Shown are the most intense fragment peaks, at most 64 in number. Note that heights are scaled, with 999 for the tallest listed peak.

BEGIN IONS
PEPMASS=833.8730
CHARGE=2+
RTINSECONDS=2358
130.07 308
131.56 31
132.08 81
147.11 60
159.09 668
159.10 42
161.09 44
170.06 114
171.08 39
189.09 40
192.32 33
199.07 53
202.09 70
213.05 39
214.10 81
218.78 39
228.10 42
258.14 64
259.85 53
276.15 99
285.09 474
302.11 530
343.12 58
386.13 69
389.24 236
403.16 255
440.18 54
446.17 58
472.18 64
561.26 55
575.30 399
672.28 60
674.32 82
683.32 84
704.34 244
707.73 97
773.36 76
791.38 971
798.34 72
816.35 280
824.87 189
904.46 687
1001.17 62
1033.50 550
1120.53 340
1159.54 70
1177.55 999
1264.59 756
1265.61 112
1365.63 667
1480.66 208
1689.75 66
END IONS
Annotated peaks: 147.11 y1 +K | 276.15 y2 +E | 389.24 y3 +L | 575.30 y5 +GE | 704.34 y6 +E | 791.38 y7 +S | 904.46 y8 +L | 1033.50 y9 +E | 1120.53 y10 +S | 1177.55 y11 +G | 1264.59 y12 +S | 1365.63 y13 +T | 683.32 y13++ | 1480.66 y14 +D | 302.11 b2 +WD | 403.16 b3 +T | 258.14 y2-H2O | 773.36 y7-H2O | 1159.54 y11-H2O | 674.32 y13-H2O++ | 472.18 b4-H2O | 824.87 precursor-H2O++ | 161.09 internal-TS-CO | 171.08 internal-TS-H2O | 189.09 internal-TS | 159.09 imm W
Top hit: WDTSGSELSEGELEK (0.99)
Precursor error: -3.3 ppm | Explained intensity: 77% | Backbone bonds with an ion: 13 of 14 | From protein: Pre-mRNA-processing factor 40 homolog A (PRPF40A, O75400) | Residues: 930-944

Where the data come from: Species sampled: Homo sapiens. Acquired with HCD fragmentation.